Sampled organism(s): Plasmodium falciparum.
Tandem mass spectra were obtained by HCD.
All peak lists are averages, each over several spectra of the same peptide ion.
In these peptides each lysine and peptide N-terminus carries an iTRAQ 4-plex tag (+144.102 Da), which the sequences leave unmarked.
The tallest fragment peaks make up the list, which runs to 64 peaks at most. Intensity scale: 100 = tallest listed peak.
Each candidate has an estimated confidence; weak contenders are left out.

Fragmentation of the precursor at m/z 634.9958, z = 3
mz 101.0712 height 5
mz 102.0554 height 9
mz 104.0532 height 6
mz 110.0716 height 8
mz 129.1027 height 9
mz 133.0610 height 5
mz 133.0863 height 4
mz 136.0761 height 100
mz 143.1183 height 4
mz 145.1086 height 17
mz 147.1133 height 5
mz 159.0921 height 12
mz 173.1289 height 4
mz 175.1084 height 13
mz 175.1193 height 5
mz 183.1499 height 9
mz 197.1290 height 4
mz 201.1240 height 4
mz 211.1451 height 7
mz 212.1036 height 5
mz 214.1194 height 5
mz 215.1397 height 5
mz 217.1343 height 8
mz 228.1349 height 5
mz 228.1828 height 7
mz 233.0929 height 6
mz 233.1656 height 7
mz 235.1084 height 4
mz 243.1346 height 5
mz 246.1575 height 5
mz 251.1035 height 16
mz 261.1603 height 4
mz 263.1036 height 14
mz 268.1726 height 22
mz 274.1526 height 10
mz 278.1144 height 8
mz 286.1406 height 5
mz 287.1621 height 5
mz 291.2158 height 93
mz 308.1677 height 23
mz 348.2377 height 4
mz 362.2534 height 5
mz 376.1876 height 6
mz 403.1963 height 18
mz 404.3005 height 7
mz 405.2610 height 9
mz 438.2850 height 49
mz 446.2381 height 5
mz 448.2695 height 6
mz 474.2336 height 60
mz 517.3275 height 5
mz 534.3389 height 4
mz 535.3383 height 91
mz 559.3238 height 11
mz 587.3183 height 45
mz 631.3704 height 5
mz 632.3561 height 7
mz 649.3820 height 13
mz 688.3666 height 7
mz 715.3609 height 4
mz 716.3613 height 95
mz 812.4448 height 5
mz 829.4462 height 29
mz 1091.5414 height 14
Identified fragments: 102.0554: imm(E), 136.0761: imm(Y), 145.1086: cleaved tag, 212.1036: int(NP), 215.1397: int(LE-CO), 233.1656: int(LF-CO), 235.1084: int(FD-CO), 243.1346: int(LE), 246.1575: a1, 261.1603: int(LF), 263.1036: int(FD), 268.1726: y3^2, 274.1526: b1, 278.1144: int(YN), 291.2158: y1, 376.1876: int(LFD), 403.1963: b2, 438.2850: y2, 446.2381: a3, 474.2336: b3, 517.3275: y3-H2O, 535.3383: y3, 559.3238: a4, 587.3183: b4, 631.3704: y4-H2O, 632.3561: y4-NH3, 649.3820: y4, 688.3666: a5, 716.3613: b5, 812.4448: y5, 829.4462: b6, 1091.5414: b8
Call: EEALELFDYNPFK (99%)
PTMs: only the fixed ones
Elemental formula: C84[13C]6H131N17[15N]2O26
Share of listed intensity explained: 78%